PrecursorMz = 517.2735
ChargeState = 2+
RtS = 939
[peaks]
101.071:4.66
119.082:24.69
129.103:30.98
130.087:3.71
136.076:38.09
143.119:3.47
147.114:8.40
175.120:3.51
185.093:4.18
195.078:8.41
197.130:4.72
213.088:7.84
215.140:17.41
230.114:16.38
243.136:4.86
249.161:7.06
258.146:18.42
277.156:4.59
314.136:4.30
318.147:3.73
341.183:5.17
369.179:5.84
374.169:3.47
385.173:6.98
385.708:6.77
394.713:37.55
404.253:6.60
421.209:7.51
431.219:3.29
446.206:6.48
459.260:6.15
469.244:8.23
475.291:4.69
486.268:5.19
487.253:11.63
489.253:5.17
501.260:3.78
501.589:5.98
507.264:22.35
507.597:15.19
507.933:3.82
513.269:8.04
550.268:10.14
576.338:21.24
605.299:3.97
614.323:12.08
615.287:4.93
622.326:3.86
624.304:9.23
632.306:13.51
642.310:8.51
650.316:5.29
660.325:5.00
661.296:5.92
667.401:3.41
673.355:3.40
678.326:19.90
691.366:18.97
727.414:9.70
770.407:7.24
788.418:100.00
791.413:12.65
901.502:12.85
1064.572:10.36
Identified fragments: 175.120: y(1) +R; 550.268: y(4) +DM[Oxidation]I; 678.326: y(5) +Q; 791.413: y(6) +I; 243.136: b(2) +EI; 486.268: y(4)-CH4SO; 661.296: y(5)-NH3; 727.414: y(6)-CH4SO; 215.140: a(2); 101.071: immonium Q
ID: EIIQDM[Oxidation]IR
Estimated probability: 0.90
Molecular formula: C43H76N12O15S
Monoisotopic mass: 1032.5274 Da
Bonds covered: 4 of 7
Order not shown by the fragments: E1-I2, D5-I7
Further peaks fit a co-eluting peptide: TQSGIYLPDTAKEK (3+), giving 147.114: y(1); 230.114: b(2); 374.169: b(4); 404.253: y(3); 475.291: y(4); 487.253: b(5); 576.338: y(5); 650.316: b(6); 691.366: y(6); 788.418: y(7); 901.502: y(8); 1064.572: y(9)

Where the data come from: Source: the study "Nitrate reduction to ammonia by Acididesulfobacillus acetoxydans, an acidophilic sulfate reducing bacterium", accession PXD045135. Organism: Acididesulfobacillus acetoxydans. Recorded for this sample: strain: DSM 29876; material: cells; medium: anoxic basal medium with glycerol and yeast extract; time: mid-exponential phase; treatment: sulfate as electron acceptor (20 mM sulfate). Enzyme used for proteolysis: trypsin. Instrument = Orbitrap Exploris 480; fragmentation = HCD.